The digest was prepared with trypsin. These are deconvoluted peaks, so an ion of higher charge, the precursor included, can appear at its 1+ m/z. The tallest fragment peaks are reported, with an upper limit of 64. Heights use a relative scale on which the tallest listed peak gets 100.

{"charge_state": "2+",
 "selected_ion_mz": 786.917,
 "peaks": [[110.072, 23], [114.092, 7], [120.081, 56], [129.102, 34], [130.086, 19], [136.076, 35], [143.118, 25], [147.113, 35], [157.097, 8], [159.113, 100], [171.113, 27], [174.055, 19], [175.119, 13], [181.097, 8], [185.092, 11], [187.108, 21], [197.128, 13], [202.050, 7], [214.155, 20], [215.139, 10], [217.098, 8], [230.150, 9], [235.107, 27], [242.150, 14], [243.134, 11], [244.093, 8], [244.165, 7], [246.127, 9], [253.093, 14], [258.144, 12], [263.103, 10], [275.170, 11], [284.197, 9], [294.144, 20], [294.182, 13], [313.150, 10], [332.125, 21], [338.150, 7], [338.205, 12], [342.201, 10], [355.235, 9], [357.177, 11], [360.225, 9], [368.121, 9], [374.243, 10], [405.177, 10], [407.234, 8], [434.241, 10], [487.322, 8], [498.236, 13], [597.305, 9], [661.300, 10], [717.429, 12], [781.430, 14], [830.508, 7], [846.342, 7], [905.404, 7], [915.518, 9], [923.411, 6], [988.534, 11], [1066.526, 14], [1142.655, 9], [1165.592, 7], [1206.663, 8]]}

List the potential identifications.
AVLENMAEDILVQK
Confidence: almost certain, 99%

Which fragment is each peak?
m/z 147.113: y1
m/z 129.102: y1-H2O
m/z 171.113: b2
m/z 143.118: a2
m/z 130.086: y1-NH3
m/z 258.144: y2-NH3
m/z 275.170: y2
m/z 374.243: y3
m/z 915.518: y8
m/z 284.197: b3
m/z 487.322: y4